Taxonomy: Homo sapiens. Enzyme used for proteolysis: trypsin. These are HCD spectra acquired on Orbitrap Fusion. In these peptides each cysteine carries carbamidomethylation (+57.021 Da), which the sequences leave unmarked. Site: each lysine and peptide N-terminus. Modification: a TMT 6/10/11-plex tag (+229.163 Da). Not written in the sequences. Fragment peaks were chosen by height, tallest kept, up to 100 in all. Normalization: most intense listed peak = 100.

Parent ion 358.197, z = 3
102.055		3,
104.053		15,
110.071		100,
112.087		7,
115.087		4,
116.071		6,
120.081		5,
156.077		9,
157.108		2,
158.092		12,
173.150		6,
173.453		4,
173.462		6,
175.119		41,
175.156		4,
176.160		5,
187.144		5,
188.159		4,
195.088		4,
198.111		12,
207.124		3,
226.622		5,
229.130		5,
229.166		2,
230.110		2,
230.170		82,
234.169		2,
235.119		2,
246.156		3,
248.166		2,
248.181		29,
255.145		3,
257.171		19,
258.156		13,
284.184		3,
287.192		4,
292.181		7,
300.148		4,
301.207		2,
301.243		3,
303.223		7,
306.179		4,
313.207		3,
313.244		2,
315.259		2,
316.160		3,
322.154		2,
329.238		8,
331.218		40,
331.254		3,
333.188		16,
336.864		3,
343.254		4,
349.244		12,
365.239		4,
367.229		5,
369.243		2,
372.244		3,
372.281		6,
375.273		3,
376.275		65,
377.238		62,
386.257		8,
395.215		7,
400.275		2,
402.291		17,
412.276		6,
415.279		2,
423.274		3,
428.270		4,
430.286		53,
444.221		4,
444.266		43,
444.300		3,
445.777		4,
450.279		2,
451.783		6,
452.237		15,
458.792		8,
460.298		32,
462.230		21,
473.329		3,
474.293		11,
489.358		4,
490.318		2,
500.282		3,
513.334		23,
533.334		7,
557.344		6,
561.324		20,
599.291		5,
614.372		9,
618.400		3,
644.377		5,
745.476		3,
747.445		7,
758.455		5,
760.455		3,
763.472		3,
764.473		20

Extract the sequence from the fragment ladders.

The precursor at m/z 358.197, charge 3+, has a neutral mass of 1071.569 Da.

Take water plus a proton (19.018) as the start and read the y series from the C-terminus:
y1 175.119: +156.101 = R
y2 246.156: +71.037 = A
y3 333.188: +87.032 = S
y4 462.230: +129.042 = E
y5 599.291: +137.061 = H
Delta mass, final y ion to intact peptide (MH+): 473.29 = possibly F + P, or L/I + M, after taking off the terminal +229.16

From a start of one proton (1.007), the b ions read from the N-terminal end:
b1 377.238: +376.231 = F with the terminal +229.16
b2 474.293: +97.055 = P

It matches FPHESAR, which is 1071.566 Da by calculation.

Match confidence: 99%
Explained peaks: immonium E 102.06 | immonium H 110.07 | immonium R-NH3 112.09 | immonium F 120.08 | y1-H2O 157.11 | y1-NH3 158.09 | y1 175.12 | y2-NH3 229.13 | cleaved tag 230.17 | y2 246.16 | y5++ 300.15 | b3++ 306.18 | y3-NH3 316.16 | y3 333.19 | a1 349.24 | b1 377.24 | y4-H2O 444.22 | y4 462.23 | b2 474.29 | y5 599.29